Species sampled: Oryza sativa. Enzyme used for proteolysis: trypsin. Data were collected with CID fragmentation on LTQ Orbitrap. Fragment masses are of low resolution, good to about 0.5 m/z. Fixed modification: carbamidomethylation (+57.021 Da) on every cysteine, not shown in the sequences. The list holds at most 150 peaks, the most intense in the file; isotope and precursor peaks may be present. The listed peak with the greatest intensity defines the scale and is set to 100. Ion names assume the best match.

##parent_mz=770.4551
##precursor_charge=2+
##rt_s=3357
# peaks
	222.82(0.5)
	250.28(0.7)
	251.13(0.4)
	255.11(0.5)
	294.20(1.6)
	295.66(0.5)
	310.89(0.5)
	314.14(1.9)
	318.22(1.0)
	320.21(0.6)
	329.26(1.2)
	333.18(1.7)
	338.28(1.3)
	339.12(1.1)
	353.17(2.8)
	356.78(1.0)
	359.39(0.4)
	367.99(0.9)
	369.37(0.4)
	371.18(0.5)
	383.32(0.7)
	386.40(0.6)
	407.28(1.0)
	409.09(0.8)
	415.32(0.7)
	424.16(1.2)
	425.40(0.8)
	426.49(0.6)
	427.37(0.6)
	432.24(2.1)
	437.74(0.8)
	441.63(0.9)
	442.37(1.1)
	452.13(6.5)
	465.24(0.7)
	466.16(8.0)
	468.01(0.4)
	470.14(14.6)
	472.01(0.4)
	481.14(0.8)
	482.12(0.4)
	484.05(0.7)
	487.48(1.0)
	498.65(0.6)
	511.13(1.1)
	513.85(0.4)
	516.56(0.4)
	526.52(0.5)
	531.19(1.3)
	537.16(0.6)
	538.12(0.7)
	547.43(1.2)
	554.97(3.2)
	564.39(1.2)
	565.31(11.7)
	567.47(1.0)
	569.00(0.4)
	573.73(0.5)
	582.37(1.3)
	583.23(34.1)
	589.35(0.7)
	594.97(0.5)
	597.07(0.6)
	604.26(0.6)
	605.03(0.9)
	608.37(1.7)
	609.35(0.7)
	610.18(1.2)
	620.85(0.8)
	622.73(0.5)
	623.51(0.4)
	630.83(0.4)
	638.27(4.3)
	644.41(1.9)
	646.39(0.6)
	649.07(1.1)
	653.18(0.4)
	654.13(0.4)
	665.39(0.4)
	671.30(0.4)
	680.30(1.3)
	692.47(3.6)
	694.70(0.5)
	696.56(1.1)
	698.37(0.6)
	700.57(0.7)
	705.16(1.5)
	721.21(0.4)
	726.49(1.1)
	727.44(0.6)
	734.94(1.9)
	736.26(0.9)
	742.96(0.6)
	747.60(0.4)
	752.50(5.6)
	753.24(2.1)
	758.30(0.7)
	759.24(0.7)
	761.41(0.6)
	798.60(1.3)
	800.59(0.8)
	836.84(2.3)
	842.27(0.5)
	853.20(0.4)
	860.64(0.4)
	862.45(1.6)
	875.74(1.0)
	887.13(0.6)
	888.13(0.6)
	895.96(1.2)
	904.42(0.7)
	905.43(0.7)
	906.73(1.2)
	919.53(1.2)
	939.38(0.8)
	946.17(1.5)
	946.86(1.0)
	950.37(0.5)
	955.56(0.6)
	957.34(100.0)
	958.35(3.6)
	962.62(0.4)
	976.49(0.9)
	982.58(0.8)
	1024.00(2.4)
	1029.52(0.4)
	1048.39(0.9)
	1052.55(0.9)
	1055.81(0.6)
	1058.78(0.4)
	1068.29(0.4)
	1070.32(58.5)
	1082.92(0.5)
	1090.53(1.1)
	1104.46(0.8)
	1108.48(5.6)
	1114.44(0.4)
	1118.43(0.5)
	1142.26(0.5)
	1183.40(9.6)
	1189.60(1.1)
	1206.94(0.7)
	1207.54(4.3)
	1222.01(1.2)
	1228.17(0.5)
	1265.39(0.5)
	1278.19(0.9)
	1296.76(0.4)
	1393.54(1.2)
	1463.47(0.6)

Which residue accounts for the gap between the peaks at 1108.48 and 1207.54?
The two peaks differ by 99.06; this matches valine (V), residue mass 99.07.

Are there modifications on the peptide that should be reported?
No modifications to list.

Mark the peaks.
432.24  y4
957.34  y9
1070.32  y10 +L
1183.40  y11 +L
692.47  y13²⁺ +SL
470.14  b5
583.23  b6 +L
1108.48  b11
1207.54  b12 +V
452.13  b5-H2O
565.31  b6-H2O
753.24  a8
958.35  y9 M+1

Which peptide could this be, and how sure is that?
GVSLLLPTDIVVADK
ID confidence: secure, 99%
Lower-ranked matches: nothing close